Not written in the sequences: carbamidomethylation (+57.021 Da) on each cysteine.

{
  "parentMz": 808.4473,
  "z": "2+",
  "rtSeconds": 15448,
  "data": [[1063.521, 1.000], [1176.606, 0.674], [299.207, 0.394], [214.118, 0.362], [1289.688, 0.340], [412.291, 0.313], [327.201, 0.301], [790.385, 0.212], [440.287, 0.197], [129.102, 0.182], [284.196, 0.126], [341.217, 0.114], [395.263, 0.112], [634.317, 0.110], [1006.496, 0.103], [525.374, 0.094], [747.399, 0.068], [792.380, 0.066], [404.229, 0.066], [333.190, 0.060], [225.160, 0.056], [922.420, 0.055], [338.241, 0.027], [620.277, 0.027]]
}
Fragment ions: 333.190 y2, 404.229 y3, 634.317 y5, 747.399 y6, 1006.496 y8, 1063.521 y9, 1176.606 y10, 1289.688 y11, 214.118 b3, 327.201 b4, 440.287 b5, 129.102 a2, 299.207 a4, 412.291 a5, 284.196 int. GLL
Likeliest peptide: GVGLLLGCVLTEAWK - 99%
Modified residues: only the fixed ones; Elemental formula: C74H122N18O20S; Share of listed intensity explained: 85%; Backbone bonds with an ion: 9 of 14; From protein: Acetylornithine aminotransferase (argD, P59319); Position in protein: 337-351

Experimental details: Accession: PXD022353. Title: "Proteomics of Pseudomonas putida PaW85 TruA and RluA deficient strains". Material from Pseudomonas putida KT2440 was analysed. Experimental condition: strain: PaW85 (KT2440 isogenic); material: whole cells; genotype: rluA deletion; medium: M9 glucose + casamino acids; time: mid-log phase. Proteins were digested with trypsin. MS used: LTQ Orbitrap XL.